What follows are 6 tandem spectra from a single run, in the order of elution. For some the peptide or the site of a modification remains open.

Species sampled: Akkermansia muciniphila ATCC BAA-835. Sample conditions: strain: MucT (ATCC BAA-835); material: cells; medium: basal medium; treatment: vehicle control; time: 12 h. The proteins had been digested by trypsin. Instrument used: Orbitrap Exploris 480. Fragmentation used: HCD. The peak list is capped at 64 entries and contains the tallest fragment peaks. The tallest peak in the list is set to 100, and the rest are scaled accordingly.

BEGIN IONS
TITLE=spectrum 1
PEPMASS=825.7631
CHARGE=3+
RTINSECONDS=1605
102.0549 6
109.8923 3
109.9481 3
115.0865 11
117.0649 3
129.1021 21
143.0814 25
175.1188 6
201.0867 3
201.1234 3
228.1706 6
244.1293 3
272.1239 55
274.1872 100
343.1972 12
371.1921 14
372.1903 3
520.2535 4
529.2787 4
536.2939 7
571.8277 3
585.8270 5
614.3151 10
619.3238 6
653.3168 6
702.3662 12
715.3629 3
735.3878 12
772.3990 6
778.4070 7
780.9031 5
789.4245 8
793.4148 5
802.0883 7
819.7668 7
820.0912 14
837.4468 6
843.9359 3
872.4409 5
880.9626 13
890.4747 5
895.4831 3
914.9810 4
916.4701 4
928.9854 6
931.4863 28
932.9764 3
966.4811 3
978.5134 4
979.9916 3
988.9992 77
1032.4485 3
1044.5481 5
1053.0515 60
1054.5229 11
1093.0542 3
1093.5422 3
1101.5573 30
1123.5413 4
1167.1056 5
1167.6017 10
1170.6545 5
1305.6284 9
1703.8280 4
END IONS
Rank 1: AAEVKDTSLRVPSGC[+71.0371]TGIVMDVR
Estimated probability: 0.70
Alternatives: none
Annotation: 102.0549 = imm(E) | 115.0865 = a2 | 143.0814 = b2 | 175.1188 = y1 | 201.0867 = AE internal | 201.1234 = SL internal | 228.1706 = VK internal | 244.1293 = a3 | 272.1239 = b3 | 274.1872 = y2 | 343.1972 = a4 | 371.1921 = b4 | 372.1903 = y3-17 | 520.2535 = y4 | 536.2939 = b10(2+) | 585.8270 = b11(2+) | 614.3151 = b6 | 619.3238 = y5 | 653.3168 = y12(2+) | 715.3629 = b7 | 735.3878 = y20(3+) | 772.3990 = y7-17 | 778.4070 = y21(3+) | 780.9031 = y14(2+) | 789.4245 = y7 | 793.4148 = b15(2+) | 802.0883 = y22(3+) | 819.7668 = p-18(3+) | 820.0912 = p-17(3+) | 837.4468 = y15(2+) | 843.9359 = b16(2+) | 872.4409 = b17(2+) | 880.9626 = y16(2+) | 890.4747 = y8 | 928.9854 = b18(2+) | 931.4863 = y17(2+) | 978.5134 = b19(2+) | 979.9916 = y18-18(2+) | 988.9992 = y18(2+) | 1053.0515 = y19(2+) | 1101.5573 = b21(2+) | 1167.1056 = y21(2+) | 1167.6017 = y21(2+) isotope | 1170.6545 = b11 | 1305.6284 = y12

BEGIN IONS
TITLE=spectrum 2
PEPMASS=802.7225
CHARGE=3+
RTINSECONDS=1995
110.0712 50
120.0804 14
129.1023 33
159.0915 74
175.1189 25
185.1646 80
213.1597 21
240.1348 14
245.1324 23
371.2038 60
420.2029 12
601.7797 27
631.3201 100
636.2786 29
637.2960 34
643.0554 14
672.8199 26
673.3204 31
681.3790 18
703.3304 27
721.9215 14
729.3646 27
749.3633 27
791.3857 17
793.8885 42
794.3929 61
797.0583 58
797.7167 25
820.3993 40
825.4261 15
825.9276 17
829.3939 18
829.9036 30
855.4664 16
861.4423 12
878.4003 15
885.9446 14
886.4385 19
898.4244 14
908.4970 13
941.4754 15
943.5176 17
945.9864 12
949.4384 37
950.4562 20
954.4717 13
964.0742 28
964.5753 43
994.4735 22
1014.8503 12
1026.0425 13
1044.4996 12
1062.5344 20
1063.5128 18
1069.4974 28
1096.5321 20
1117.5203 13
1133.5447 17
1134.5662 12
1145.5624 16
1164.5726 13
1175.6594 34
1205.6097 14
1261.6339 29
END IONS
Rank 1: LRAERDSAACEAALEALSEC[+71.0371]AR
Estimated probability: 0.40
Alternatives: none
Annotation: 175.1189 = y1 | 371.2038 = b6(2+) | 420.2029 = y3 | 601.7797 = b11(2+) | 636.2786 = y5 | 637.2960 = b12(2+) | 672.8199 = b13(2+) | 673.3204 = b13(2+) isotope | 729.3646 = b14(2+) | 749.3633 = y6 | 793.8885 = b15(2+) | 794.3929 = b15(2+) isotope | 797.0583 = p-17(3+) | 820.3993 = y7 | 829.3939 = b16(2+) | 885.9446 = b17(2+) | 886.4385 = b17(2+) isotope | 949.4384 = y8 | 1044.4996 = y9-18 | 1062.5344 = y9 | 1133.5447 = y10

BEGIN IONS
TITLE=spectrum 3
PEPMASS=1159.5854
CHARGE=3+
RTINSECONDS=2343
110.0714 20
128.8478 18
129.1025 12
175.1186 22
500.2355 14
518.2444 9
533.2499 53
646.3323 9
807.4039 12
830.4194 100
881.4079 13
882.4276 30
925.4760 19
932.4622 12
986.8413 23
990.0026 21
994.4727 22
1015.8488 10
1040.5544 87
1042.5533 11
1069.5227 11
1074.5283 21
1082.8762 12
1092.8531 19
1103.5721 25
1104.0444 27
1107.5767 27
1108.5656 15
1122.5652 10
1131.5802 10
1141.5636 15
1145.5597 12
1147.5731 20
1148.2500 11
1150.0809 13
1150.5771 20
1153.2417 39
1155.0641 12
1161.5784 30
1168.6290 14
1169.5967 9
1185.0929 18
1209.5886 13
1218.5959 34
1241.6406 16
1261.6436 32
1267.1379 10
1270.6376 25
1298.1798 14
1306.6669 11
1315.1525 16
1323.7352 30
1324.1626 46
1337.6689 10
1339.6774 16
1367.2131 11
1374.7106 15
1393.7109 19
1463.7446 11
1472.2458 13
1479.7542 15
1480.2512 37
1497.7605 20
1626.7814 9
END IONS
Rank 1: ETSLSPEHLIYPVFVHEGTGNQPIPSLPGCTR isolated at M+1
Estimated probability: 0.99
Alternatives: none
Share of listed intensity explained: 61%
Protein match: Delta-aminolevulinic acid dehydratase (Amuc_1730, B2UMJ2)
Residues the ladder does not order: E1-S5, P6-H8, P12-F14, G18-T19, G20-N21, P25-S26, P28-T31
Annotation: 110.0714 = imm(H) | 175.1186 = y1 | 500.2355 = b5-18 | 518.2444 = b5 | 533.2499 = y5 | 646.3323 = y6 | 807.4039 = b14(2+) | 830.4194 = y8 | 881.4079 = b8 | 882.4276 = y17(2+) | 925.4760 = b16(2+) | 990.0026 = b17(2+) | 994.4727 = b9 | 1040.5544 = y10 | 1103.5721 = y21(2+) | 1107.5767 = b10 | 1145.5597 = b21-18(2+) | 1153.2417 = p-18(3+) | 1168.6290 = y11 | 1185.0929 = y22(2+) | 1209.5886 = b22-18(2+) | 1218.5959 = b22(2+) | 1241.6406 = y23(2+) | 1267.1379 = b23(2+) | 1270.6376 = b11 | 1298.1798 = y24(2+) | 1315.1525 = b24-17(2+) | 1339.6774 = y13 | 1463.7446 = b27-17(2+) | 1472.2458 = b27(2+) | 1479.7542 = y27(2+) | 1480.2512 = y27(2+) isotope | 1497.7605 = y15 | 1626.7814 = y16

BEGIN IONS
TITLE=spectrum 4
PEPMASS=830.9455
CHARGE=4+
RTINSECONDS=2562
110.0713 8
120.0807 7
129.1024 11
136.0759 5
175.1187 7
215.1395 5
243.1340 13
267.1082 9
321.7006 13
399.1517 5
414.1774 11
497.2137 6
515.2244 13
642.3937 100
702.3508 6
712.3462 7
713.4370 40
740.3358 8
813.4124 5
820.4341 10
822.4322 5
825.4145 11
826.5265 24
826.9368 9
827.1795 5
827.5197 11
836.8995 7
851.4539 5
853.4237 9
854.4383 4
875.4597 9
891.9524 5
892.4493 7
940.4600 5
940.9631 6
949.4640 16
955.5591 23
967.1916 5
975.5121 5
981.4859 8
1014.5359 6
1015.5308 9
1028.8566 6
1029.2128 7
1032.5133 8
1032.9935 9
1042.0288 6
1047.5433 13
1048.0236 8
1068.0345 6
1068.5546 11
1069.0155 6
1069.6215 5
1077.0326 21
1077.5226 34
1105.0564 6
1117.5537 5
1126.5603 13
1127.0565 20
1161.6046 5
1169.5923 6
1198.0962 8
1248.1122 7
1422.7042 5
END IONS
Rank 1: EHFTPGAIQLNDVKMTDPSAVLELAPGSILR isolated at M+1
Estimated probability: 0.98
Alternatives: none
Share of listed intensity explained: 68%
Protein match: Tyrosine--tRNA ligase (Amuc_0140, B2ULU0)
Residues the ladder does not order: E1-H2, P5-A7, L10-V13, K14-T16, P18-A20, P26-L30
Annotation: 110.0713 = imm(H) | 120.0807 = imm(F) | 175.1187 = y1 | 215.1395 = LE-28 internal | 243.1340 = LE internal | 267.1082 = b2 | 321.7006 = y6(2+) | 414.1774 = b3 | 497.2137 = b4-18 | 515.2244 = b4 | 642.3937 = y6 | 712.3462 = a7 | 713.4370 = y7 | 740.3358 = b7 | 826.5265 = y8 | 853.4237 = b8 | 891.9524 = b16(2+) | 892.4493 = b16(2+) isotope | 940.4600 = b17-18(2+) | 940.9631 = b17-17(2+) | 949.4640 = b17(2+) | 955.5591 = y9 | 981.4859 = b9 | 1032.5133 = b19-18(2+) | 1032.9935 = b19-17(2+) | 1068.0345 = b20-18(2+) | 1077.0326 = b20(2+) | 1077.5226 = b10-17 | 1117.5537 = b21-18(2+) | 1126.5603 = b21(2+) | 1127.0565 = b21(2+) isotope | 1161.6046 = y22-17(2+) | 1422.7042 = b13

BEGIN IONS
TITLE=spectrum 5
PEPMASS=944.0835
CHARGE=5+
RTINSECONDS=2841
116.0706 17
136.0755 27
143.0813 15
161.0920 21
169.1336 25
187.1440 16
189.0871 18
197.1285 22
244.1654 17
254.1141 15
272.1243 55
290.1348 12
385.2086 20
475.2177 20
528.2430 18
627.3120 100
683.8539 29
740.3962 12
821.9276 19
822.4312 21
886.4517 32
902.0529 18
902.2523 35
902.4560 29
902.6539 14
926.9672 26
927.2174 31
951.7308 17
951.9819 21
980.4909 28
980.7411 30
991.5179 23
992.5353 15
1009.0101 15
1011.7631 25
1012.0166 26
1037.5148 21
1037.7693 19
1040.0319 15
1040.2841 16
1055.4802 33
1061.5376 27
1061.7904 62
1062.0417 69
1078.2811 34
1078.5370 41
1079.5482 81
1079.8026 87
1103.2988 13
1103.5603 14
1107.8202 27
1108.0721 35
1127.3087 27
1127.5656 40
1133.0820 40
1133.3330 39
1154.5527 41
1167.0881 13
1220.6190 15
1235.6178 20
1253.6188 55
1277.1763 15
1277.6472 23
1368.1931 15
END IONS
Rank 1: STTLASIVDFINQDRHDHIITLEDPIEYLIPSKNC[+71.0371]HVNQR
Estimated probability: 0.35
Alternatives: none
Annotation: 136.0755 = imm(Y) | 161.0920 = a2 | 189.0871 = b2 | 272.1243 = b3-18 | 290.1348 = b3 | 385.2086 = b4-18 | 627.3120 = y10(2+) | 683.8539 = y11(2+) | 740.3962 = y12(2+) | 821.9276 = y13(2+) | 822.4312 = b15-18(2+) | 886.4517 = y14(2+) | 991.5179 = y16(2+) | 1040.0319 = y17-18(2+) | 1220.6190 = y20(2+) | 1235.6178 = y10-18 | 1253.6188 = y10 | 1368.1931 = b24(2+)

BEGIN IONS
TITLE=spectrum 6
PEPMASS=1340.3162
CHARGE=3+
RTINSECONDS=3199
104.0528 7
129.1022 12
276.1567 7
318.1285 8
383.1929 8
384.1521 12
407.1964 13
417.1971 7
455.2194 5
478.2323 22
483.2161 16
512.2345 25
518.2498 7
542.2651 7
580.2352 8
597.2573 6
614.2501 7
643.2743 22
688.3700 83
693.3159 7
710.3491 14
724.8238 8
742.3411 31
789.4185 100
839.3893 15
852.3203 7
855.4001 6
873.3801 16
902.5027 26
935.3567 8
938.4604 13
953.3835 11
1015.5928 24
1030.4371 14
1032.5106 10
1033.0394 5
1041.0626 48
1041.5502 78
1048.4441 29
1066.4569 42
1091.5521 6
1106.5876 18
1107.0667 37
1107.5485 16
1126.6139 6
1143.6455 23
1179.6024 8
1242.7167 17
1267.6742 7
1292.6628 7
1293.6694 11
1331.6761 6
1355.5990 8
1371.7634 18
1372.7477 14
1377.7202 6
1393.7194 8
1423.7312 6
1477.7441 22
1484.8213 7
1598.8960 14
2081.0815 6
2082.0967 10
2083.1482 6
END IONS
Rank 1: TTDVTGC[+71.0371]CTLPEGVEMVMPGDNVNLEVQLITPIAMEK
Estimated probability: 0.70
Alternatives: none
Annotation: 104.0528 = imm(M) | 129.1022 = y1-18 | 276.1567 = y2 | 318.1285 = b3 | 383.1929 = PEGV internal | 384.1521 = PGDN internal | 407.1964 = y3 | 417.1971 = b4 | 478.2323 = y4 | 512.2345 = PEGVE internal | 518.2498 = b5 | 542.2651 = PIAME internal | 643.2743 = PEGVEM internal | 688.3700 = y6 | 789.4185 = y7 | 852.3203 = b8 | 902.5027 = y8 | 935.3567 = b9-18 | 953.3835 = b9 | 1015.5928 = y9 | 1041.0626 = y19(2+) | 1048.4441 = b10-18 | 1066.4569 = b10 | 1106.5876 = y20(2+) | 1126.6139 = y10-17 | 1143.6455 = y10 | 1242.7167 = y11 | 1371.7634 = y12 | 1484.8213 = y13 | 1598.8960 = y14 | 2081.0815 = y19 | 2082.0967 = y19 isotope